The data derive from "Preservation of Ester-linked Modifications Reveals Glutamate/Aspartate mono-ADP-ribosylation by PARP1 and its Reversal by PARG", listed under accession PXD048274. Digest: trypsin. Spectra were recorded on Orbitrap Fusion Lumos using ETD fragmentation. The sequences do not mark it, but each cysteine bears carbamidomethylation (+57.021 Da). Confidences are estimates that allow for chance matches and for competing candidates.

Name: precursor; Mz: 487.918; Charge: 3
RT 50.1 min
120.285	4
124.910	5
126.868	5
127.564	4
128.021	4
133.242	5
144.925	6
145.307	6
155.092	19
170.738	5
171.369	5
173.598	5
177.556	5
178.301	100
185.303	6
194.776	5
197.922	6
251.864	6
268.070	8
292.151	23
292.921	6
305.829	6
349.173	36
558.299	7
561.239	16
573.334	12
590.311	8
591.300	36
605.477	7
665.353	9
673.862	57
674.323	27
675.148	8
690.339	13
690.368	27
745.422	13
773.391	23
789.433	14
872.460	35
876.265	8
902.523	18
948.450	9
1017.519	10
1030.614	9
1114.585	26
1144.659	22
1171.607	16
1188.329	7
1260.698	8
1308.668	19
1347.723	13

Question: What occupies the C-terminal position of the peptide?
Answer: Asparagine, written N.

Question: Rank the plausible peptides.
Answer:
* HHGLEVVIKNDSN, probability 0.99

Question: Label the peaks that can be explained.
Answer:
ion	m/z
c1	155.092
c2	292.151
c3	349.173
z5	561.239
c5	591.300
c12(2+)	673.862
z6	674.323
y6	690.339
c6	690.368
z7	773.391
c7	789.433
z8	872.460
c8	902.523
y9	1017.519
c9	1030.614
z10	1114.585
c10	1144.659
z11	1171.607
z12	1308.668

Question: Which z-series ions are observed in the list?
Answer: z5, z6, z7, z8, z10, z11 and z12.

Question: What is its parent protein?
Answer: Upstream stimulatory factor 1 (USF1, P22415), residues 298 to 310.

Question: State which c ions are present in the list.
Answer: c1, c2, c3, c5, c6, c7, c8, c9, c10 and c12.

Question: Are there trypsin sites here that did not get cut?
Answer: 1 missed, following K9.